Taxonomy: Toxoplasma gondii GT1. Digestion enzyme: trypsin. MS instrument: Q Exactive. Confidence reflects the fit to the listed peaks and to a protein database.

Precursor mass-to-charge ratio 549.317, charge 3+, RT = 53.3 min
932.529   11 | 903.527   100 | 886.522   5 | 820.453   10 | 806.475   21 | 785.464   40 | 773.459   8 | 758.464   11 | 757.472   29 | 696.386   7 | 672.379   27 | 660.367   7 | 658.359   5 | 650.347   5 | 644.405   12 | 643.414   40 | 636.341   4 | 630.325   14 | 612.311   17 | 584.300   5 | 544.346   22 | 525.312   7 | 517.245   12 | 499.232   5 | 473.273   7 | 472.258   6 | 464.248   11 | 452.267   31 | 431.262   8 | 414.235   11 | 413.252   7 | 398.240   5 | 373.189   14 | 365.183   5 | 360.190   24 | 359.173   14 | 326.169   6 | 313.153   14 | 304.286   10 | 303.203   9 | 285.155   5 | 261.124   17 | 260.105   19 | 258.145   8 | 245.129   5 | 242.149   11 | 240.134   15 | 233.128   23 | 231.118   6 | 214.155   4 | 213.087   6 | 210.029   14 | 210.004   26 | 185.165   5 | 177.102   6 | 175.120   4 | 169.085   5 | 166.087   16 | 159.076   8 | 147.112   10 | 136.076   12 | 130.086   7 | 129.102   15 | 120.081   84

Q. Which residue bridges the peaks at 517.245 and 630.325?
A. With a residue mass of 113.084, leucine or isoleucine (L/I) matches the gap of 113.080.

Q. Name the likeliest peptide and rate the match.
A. GTVMQLIPYVIQGVK (0.99)

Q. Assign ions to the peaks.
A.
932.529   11 [?] | 903.527   100 [y8] | 886.522   5 [?] | 820.453   10 [?] | 806.475   21 [y7] | 785.464   40 [?] | 773.459   8 [?] | 758.464   11 [?] | 757.472   29 [?] | 696.386   7 [?] | 672.379   27 [?] | 660.367   7 [?] | 658.359   5 [internal PYVIQG] | 650.347   5 [?] | 644.405   12 [?] | 643.414   40 [y6] | 636.341   4 [?] | 630.325   14 [b6] | 612.311   17 [b6-H2O] | 584.300   5 [?] | 544.346   22 [y5] | 525.312   7 [?] | 517.245   12 [b5] | 499.232   5 [b5-H2O] | 473.273   7 [internal IPYV] | 472.258   6 [internal VMQL] | 464.248   11 [?] | 452.267   31 [y8++] | 431.262   8 [y4] | 414.235   11 [y4-NH3] | 413.252   7 [y4-H2O] | 398.240   5 [internal VIQG] | 373.189   14 [internal MQL] | 365.183   5 [?] | 360.190   24 [internal PYV] | 359.173   14 [internal VMQ] | 326.169   6 [?] | 313.153   14 [?] | 304.286   10 [?] | 303.203   9 [y3] | 285.155   5 [internal QGV] | 261.124   17 [?] | 260.105   19 [?] | 258.145   8 [b3] | 245.129   5 [?] | 242.149   11 [?] | 240.134   15 [b3-H2O] | 233.128   23 [?] | 231.118   6 [?] | 214.155   4 [?] | 213.087   6 [?] | 210.029   14 [?] | 210.004   26 [?] | 185.165   5 [?] | 177.102   6 [?] | 175.120   4 [?] | 169.085   5 [?] | 166.087   16 [?] | 159.076   8 [b2] | 147.112   10 [y1] | 136.076   12 [Imm-Y] | 130.086   7 [y1-NH3] | 129.102   15 [y1-H2O] | 120.081   84 [?]

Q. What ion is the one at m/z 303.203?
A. The identity of the m/z 303.203 peak is y3: the last 3 residues (GVK), charge 1+.

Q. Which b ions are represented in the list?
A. b2, b3, b5 and b6.